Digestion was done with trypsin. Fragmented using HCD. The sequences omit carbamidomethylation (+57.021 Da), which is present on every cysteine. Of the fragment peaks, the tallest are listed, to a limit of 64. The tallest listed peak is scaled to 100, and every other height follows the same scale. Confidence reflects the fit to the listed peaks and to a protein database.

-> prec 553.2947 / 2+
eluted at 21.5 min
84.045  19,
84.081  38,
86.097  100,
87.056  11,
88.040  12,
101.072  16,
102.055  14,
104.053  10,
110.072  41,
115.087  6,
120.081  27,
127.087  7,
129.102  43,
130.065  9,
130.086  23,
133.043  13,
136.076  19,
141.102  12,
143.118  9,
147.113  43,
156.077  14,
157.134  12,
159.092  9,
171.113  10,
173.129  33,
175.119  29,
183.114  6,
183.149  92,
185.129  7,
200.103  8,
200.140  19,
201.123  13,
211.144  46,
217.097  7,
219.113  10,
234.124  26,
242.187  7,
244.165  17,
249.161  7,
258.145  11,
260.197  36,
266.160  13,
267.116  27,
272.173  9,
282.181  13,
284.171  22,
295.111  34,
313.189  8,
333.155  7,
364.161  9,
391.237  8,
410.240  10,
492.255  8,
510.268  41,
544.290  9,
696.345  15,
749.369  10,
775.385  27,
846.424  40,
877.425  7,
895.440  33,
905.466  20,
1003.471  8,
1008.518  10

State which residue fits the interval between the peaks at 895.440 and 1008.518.
For a gap of 113.078, the match is leucine or isoleucine (L/I), with residue mass 113.084.

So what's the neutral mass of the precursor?
The m/z less the proton mass (1.00728), all multiplied by 2, is 1104.575 Da.

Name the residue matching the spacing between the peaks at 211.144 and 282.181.
The gap is 71.037, which matches alanine (A), residue mass 71.037.

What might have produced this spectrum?
PLAQWPEHK, almost certain

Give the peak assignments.
m/z 84.05: imm E-H2O
m/z 84.08: imm K-NH3
m/z 86.10: imm L/I
m/z 101.07: imm Q
m/z 102.06: imm E
m/z 110.07: imm H
m/z 129.10: y1-H2O
m/z 130.09: y1-NH3
m/z 147.11: y1
m/z 157.13: internal LA-CO
m/z 159.09: imm W
m/z 183.15: a2
m/z 185.13: internal LA
m/z 200.10: internal AQ
m/z 211.14: b2
m/z 266.16: y2-H2O
m/z 282.18: b3
m/z 284.17: y2
m/z 313.19: internal LAQ
m/z 364.16: internal PEH
m/z 410.24: b4
m/z 492.26: y4-H2O
m/z 510.27: y4
m/z 544.29: prec-H2O++
m/z 696.35: y5
m/z 877.43: y7-H2O
m/z 895.44: y7
m/z 1008.52: y8

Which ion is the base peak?
m/z 86.097 is imm L/I: the immonium ion of leucine or isoleucine.

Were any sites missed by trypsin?
None present.

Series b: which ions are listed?
b2, b3 and b4.